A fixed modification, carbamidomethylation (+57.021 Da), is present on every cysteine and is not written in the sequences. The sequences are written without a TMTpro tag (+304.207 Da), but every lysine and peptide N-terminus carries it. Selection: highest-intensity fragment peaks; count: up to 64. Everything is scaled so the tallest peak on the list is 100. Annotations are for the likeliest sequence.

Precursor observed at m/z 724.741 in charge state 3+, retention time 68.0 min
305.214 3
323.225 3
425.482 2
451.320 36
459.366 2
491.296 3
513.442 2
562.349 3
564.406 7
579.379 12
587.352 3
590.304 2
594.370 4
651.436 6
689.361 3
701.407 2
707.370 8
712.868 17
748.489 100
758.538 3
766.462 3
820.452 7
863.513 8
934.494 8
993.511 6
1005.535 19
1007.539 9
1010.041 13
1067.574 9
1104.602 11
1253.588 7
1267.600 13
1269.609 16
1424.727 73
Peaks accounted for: 305.214 -> tag ion | 451.320 -> y1 | 564.406 -> y2 | 590.304 -> b6-NH3²⁺ | 651.436 -> y3 | 701.407 -> b3-NH3 | 712.868 -> b8²⁺ | 748.489 -> y4 | 863.513 -> y5 | 993.511 -> b5-NH3 | 1424.727 -> b8
Candidate: ARWYEWLDPSIK [strong]
Modifications: only the fixed ones | Elemental formula: C91[13C]14H156N20[15N]4O25 | Explained intensity: 61% | Cleavages seen: 5 of 11 | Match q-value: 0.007 | Organism: Homo sapiens | Order not shown by the fragments: A1-L7

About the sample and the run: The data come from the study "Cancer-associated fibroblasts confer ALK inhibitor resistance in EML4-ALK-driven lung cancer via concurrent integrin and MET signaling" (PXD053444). organism=Homo sapiens. The study asks how cancer-associated fibroblasts make EML4-ALK-driven non-small cell lung cancer cells resistant to ALK kinase inhibitors. Cell-type-specific labelling with amino acid precursors (CTAP) was combined with TMTpro 16-plex expression proteomics to compare cancer cells in monoculture and in coculture with fibroblasts, treated with vehicle (DMSO) or an ALK inhibitor, with 4 replicates each. All runs here are high-pH fractions of one multiplexed pool. Recorded for this sample: run type: fraction series; extract: whole proteome (no phospho-enrichment); tmt channels: vehicle (DMSO) or ALK inhibitor (AL1), monoculture or coculture with fibroblasts, 4 replicates each; fraction: 01. enzyme=trypsin. Instrument = Q Exactive.